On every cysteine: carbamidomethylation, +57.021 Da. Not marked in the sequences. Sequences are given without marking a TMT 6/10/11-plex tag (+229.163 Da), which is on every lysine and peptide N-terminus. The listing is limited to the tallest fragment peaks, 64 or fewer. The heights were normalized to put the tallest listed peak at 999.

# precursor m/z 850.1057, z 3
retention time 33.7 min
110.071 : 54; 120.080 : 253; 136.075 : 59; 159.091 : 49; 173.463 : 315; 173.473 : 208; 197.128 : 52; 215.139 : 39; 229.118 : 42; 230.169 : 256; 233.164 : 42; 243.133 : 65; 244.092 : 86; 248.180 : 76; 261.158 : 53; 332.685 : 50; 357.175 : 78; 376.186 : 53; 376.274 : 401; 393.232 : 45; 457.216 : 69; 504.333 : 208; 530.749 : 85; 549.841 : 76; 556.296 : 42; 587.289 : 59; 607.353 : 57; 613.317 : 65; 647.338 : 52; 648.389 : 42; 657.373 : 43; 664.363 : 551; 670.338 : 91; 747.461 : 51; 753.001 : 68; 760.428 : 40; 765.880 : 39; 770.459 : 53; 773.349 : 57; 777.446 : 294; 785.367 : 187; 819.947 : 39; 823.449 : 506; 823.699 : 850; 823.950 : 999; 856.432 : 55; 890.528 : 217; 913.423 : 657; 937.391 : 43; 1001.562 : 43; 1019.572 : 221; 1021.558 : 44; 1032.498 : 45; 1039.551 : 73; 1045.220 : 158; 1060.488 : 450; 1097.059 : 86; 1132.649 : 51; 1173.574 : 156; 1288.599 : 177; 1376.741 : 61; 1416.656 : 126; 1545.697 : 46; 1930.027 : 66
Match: YYGGN(deam)QFIDQIELLCQK
Confidence: 0.98
Mods: deamidation on N5
Elemental formula: C110[13C]8H180N24[15N]2O34S
Calculated mass: 2547.3085 Da
Precursor error: -5.2 ppm
Bonds covered: 16 of 16
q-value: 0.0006
Source protein: Serine hydroxymethyltransferase (CTHT_0016310, G0S282)
Residues: 81-97
Species: Chaetomium thermophilum
Order taken from the database: none
Peaks accounted for:
110.071 : 54 [n/a]; 120.080 : 253 [imm(F)]; 136.075 : 59 [imm(Y)]; 159.091 : 49 [n/a]; 173.463 : 315 [n/a]; 173.473 : 208 [n/a]; 197.128 : 52 [n/a]; 215.139 : 39 [int. IE-28]; 229.118 : 42 [int. ID]; 230.169 : 256 [intact tag]; 233.164 : 42 [int. FI-28]; 243.133 : 65 [int. IE]; 244.092 : 86 [int. N(deam)Q]; 248.180 : 76 [n/a]; 261.158 : 53 [int. FI]; 332.685 : 50 [y3^2]; 357.175 : 78 [int. IDQ]; 376.186 : 53 [int. FID]; 376.274 : 401 [y1]; 393.232 : 45 [b1]; 457.216 : 69 [n/a]; 504.333 : 208 [y2]; 530.749 : 85 [n/a]; 549.841 : 76 [n/a]; 556.296 : 42 [b2]; 587.289 : 59 [n/a]; 607.353 : 57 [n/a]; 613.317 : 65 [b3]; 647.338 : 52 [y3-17]; 648.389 : 42 [n/a]; 657.373 : 43 [n/a]; 664.363 : 551 [y3]; 670.338 : 91 [b4]; 747.461 : 51 [n/a]; 753.001 : 68 [n/a]; 760.428 : 40 [n/a]; 765.880 : 39 [n/a]; 770.459 : 53 [n/a]; 773.349 : 57 [n/a]; 777.446 : 294 [y4]; 785.367 : 187 [b5]; 819.947 : 39 [n/a]; 823.449 : 506 [n/a]; 823.699 : 850 [n/a]; 823.950 : 999 [n/a]; 856.432 : 55 [n/a]; 890.528 : 217 [y5]; 913.423 : 657 [b6]; 937.391 : 43 [n/a]; 1001.562 : 43 [y6-18]; 1019.572 : 221 [y6]; 1021.558 : 44 [n/a]; 1032.498 : 45 [a7]; 1039.551 : 73 [n/a]; 1045.220 : 158 [n/a]; 1060.488 : 450 [b7]; 1097.059 : 86 [n/a]; 1132.649 : 51 [y7]; 1173.574 : 156 [b8]; 1288.599 : 177 [b9]; 1376.741 : 61 [n/a]; 1416.656 : 126 [b10]; 1545.697 : 46 [n/a]; 1930.027 : 66 [n/a]

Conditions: Sample from Thermochaetoides thermophila. Sample conditions: strain: CGMCC 3.17990; material: mycelium; medium: CCM medium; time: 3 days growth; temperature: 30, 50 and 55 °C mixed in one TMT set; fraction: 3. Proteins were cut into peptides with trypsin. The spectra come from Q Exactive Plus, and fragmentation was by HCD.